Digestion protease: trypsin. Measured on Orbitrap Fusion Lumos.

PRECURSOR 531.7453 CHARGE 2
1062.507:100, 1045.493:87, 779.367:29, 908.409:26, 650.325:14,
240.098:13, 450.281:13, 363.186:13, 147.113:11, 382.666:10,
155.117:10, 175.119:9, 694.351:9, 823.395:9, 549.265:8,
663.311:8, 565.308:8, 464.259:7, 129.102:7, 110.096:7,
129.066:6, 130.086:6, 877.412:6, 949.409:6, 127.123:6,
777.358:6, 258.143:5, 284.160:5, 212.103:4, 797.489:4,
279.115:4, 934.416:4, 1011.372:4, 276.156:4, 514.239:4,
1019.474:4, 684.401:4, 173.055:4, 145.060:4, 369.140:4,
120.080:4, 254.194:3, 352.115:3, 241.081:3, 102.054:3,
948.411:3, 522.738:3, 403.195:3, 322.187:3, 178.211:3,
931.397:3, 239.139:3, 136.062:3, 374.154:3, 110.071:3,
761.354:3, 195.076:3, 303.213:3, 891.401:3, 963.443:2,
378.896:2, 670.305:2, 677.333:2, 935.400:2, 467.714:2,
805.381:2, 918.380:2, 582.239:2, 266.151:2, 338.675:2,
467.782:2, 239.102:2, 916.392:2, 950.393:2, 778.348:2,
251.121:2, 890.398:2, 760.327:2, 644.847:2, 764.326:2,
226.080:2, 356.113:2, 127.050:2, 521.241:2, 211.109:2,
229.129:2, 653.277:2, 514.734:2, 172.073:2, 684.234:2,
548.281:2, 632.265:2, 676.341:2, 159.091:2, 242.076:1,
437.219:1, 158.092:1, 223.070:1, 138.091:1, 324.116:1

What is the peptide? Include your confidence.
(-17.03)-QQEEDFRK
How sure: 0.99
Could also be: n/a

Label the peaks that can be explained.
ion	m/z
b2	240.098
y3	450.281
y1	147.113
y5	694.351
y6	823.395
y4	565.308
y1-H2O	129.102
y1-NH3	130.086
a2	212.103
y7-NH3	934.416
b3	369.140
immonium F	120.080
b3-NH3	352.115
immonium E	102.054
precursor-H2O++	522.738
y6-H2O++	403.195
y2	303.213
y7-NH3++	467.714
y6-H2O	805.381
y5-H2O++	338.675
y4-NH3	548.281
y5-H2O	676.341
b2-NH3	223.070

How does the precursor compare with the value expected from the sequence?
Referenced to the computed m/z of 531.7462, the error is -1.6 ppm.

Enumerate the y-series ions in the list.
y1, y2, y3, y4, y5 and y6.

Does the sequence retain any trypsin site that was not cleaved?
1 (after R7).

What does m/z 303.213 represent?
The signal at m/z 303.213 corresponds to y2, namely the last 2 residues (RK), charge 1+.